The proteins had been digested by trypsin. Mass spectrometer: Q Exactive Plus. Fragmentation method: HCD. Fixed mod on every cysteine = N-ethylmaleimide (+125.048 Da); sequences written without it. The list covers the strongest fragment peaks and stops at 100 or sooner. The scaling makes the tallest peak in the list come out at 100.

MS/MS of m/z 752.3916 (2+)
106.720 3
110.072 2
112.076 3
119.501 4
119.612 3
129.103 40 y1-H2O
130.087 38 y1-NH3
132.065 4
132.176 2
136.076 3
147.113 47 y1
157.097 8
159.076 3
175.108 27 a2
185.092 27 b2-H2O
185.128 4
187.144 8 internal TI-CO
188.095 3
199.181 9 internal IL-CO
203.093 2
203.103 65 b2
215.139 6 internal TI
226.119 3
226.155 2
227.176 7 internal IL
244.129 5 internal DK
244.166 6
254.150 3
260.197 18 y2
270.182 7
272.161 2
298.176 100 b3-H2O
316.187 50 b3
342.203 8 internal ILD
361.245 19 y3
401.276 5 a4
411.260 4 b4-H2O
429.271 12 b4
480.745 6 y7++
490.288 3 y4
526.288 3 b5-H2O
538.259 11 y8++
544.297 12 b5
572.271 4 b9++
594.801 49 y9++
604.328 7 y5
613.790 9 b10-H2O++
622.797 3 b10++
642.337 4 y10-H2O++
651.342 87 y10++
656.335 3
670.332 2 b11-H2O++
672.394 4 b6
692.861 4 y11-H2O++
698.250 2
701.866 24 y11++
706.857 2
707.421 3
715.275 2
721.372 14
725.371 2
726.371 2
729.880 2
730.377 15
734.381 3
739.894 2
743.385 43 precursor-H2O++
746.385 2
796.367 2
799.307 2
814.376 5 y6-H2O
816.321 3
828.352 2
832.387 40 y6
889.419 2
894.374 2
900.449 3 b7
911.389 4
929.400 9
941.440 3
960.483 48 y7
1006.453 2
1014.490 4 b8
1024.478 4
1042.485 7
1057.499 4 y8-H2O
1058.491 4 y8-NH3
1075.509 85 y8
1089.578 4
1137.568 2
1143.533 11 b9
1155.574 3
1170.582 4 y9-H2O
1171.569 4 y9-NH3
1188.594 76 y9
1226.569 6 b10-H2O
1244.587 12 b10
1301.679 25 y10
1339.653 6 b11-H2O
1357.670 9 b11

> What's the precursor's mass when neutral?
The expression (m/z − 1.00728) × 2 evaluates to 1502.769 Da.

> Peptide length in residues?
The peptide has 12 residues.

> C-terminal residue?
K (lysine).

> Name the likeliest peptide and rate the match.
TTILDKCNETIK (99%)